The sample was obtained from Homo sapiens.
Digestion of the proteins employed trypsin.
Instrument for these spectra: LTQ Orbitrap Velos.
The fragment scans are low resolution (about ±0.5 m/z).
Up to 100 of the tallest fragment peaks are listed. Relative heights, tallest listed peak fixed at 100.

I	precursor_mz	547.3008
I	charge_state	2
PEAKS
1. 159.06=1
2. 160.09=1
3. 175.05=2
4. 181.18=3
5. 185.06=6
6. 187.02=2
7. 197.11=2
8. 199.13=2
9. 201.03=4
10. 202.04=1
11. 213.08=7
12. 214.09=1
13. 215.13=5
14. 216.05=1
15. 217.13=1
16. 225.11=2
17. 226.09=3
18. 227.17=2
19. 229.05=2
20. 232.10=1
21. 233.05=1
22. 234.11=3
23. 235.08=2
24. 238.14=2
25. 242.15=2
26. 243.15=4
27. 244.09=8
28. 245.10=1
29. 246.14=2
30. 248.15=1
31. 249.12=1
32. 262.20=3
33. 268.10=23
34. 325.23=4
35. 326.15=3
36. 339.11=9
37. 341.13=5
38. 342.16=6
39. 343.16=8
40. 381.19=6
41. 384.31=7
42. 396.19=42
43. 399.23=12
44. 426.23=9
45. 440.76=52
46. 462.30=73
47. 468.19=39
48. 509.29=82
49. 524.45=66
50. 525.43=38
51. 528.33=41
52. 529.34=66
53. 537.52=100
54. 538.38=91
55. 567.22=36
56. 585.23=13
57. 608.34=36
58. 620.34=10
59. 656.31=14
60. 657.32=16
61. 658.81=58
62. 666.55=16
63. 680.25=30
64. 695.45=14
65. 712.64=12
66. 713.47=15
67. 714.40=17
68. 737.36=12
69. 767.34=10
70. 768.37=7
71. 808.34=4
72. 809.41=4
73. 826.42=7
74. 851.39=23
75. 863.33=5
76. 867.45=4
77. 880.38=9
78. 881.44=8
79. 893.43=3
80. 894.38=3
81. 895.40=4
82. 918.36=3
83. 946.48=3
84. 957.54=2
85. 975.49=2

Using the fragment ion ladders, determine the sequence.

Precursor (2+) at m/z 547.3008: neutral mass 1092.587 Da.

y series | from C-terminus | start H2O + H+ (19.018):
y 181.18: +162.16 = an unassigned stretch
y 268.10: +86.92 = S
y 396.19: +128.09 = K/Q
y 509.29: +113.10 = L/I
y 608.34: +99.05 = V
y 737.36: +129.02 = E
y 851.39: +114.03 = N
Intact peptide (MH+) less the final y ion: 242.20 = maybe E + L/I, or K/Q + N; order not shown

Start at 1.007 (a proton) and follow the b series from the N-terminus:
b2 243.15: +242.14 = maybe E + L/I, or K/Q + N; order not shown
b 585.23: +342.08 = maybe R + W; order not shown
b 826.42: +241.19 = maybe K/Q + L/I; order not shown
From the final b ion to the whole peptide (MH+ minus water): 249.16 = an unassigned stretch

From these steps alone: [242.14 Da]NEVL(K/Q)S[162.16 Da]. Each L may be isoleucine.

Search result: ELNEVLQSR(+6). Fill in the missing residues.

- EL: calculated 242.127, observed 242.14
- R(+6): calculated 162.121, observed 162.16
Whole peptide: calculated 1092.587 Da, measured 1092.587.

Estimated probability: 0.99
Assigned peaks:
- y1, 181.18
- a2, 215.13
- b2-H2O, 225.11
- b2-NH3, 226.09
- b2, 243.15
- y2, 268.10
- b3-H2O, 339.11
- y3, 396.19
- y7²⁺, 426.23
- b4-H2O, 468.19
- y4, 509.29
- b5-H2O, 567.22
- b5, 585.23
- y5, 608.34
- y6, 737.36
- b7-H2O, 808.34
- b7-NH3, 809.41
- b7, 826.42
- y7, 851.39
- b8-H2O, 895.40
- y8-H2O, 946.48